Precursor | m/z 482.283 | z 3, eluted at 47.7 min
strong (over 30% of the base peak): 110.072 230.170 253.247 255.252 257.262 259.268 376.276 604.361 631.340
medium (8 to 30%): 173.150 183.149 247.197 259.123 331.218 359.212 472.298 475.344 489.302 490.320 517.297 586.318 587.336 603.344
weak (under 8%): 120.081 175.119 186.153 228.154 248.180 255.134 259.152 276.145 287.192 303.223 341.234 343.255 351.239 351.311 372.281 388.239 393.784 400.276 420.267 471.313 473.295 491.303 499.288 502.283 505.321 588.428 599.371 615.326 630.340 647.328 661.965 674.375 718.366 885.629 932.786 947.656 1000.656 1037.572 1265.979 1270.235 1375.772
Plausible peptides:
  [TMT6plex]-TWNPINNK[TMT6plex]	99%
Mods: a TMT 6/10/11-plex tag on the N-terminus and a TMT 6/10/11-plex tag on K8; Chemical formula: C60[13C]8H107N15[15N]2O17; Monoisotopic mass: 1443.8240 Da; Bond coverage: 6 of 7; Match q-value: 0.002; Species: Pisum sativum; Observed mass: 1443.827 Da; Order not fixed by the main ion series: P4-I5
Matched peaks: 376.276 = y1 +K[TMT6plex]; 490.320 = y2 +N; 604.361 = y3 +N; 331.218 = b1 +[TMT6plex]-T; 517.297 = b2 +W; 631.340 = b3 +N; 473.295 = y2-17; 587.336 = y3-17; 499.288 = b2-18; 303.223 = a1; 489.302 = a2; 603.344 = a3; 230.170 = cleaved tag

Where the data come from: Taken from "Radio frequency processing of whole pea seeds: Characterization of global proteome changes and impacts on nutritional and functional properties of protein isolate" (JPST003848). Sample source (organism): Lathyrus oleraceus subsp. oleraceus. Experimental condition: material: seed protein isolate. The proteins had been digested by trypsin. Measurements were performed with Q Exactive as the instrument.